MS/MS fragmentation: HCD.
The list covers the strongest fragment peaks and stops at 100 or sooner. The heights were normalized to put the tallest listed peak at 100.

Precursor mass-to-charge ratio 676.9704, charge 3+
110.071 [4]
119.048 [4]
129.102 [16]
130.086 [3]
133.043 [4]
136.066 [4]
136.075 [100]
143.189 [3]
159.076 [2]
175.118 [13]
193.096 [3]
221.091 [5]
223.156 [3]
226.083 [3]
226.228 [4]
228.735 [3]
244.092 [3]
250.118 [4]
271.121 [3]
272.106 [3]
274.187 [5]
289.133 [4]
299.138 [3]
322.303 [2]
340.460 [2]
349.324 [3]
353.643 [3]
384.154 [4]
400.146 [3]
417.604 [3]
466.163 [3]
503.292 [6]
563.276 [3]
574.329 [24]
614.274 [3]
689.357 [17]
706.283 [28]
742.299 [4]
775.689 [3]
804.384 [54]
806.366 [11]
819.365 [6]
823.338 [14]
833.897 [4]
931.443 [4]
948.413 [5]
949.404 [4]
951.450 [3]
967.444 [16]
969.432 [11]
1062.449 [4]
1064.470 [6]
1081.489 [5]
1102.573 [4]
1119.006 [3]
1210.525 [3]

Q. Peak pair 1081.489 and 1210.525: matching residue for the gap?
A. The gap is 129.036, which matches glutamate (E), residue mass 129.043.

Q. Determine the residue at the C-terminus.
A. It is arginine (R).

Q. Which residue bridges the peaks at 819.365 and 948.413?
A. gap=129.048; residue=glutamate (E); residue mass=129.043

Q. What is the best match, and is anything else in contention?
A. C[Carbamidomethyl]KTGSGDIENYN[Deamidated]DATQVR - 98%

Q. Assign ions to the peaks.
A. 133.043 is a1; 136.066 is b2-18^2+; 136.075 is imm. Y; 159.076 is TG internal; 175.118 is y1; 226.083 is EN-18 internal; 244.092 is EN internal; 271.121 is b2-18; 272.106 is b2-17; 274.187 is y2; 289.133 is b2; 353.643 is b7^2+; 503.292 is y4; 574.329 is y5; 689.357 is y6; 706.283 is b7; 804.384 is y7; 819.365 is b8; 948.413 is b9; 967.444 is y8; 1062.449 is b10; 1064.470 is y9-17; 1081.489 is y9; 1210.525 is y10